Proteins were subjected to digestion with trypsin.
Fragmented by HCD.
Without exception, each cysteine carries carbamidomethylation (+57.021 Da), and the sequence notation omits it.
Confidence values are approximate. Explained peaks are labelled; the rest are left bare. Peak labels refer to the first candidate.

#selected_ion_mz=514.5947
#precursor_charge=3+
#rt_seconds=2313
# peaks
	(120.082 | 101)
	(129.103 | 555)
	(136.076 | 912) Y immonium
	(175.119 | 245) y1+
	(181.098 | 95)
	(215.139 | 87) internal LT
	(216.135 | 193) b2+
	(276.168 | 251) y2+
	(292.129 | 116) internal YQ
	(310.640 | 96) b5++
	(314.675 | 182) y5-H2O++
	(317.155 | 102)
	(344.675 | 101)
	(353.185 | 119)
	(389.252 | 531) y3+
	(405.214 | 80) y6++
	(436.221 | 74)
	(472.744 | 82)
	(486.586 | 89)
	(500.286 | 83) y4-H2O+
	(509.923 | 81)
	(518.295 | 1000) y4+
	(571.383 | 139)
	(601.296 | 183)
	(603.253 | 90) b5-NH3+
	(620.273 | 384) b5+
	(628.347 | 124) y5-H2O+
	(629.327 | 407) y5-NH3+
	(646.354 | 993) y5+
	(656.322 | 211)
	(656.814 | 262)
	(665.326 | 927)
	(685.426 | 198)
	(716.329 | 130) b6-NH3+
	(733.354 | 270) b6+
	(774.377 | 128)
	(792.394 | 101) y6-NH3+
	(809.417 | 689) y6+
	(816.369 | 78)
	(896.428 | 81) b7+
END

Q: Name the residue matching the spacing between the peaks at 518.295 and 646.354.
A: Observed difference: 128.059. Matching residue: glutamine (Q). Residue mass: 128.059.

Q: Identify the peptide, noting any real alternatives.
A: {"SKM(ox)QEIYQELTR": "98%"}

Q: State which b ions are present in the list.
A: b2, b5, b6 and b7.

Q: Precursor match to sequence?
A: From the calculated m/z, 514.5925, an error of +4.4 ppm follows.

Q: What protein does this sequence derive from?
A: CD209 antigen (CD209, Q9NNX6), residues 164 to 175.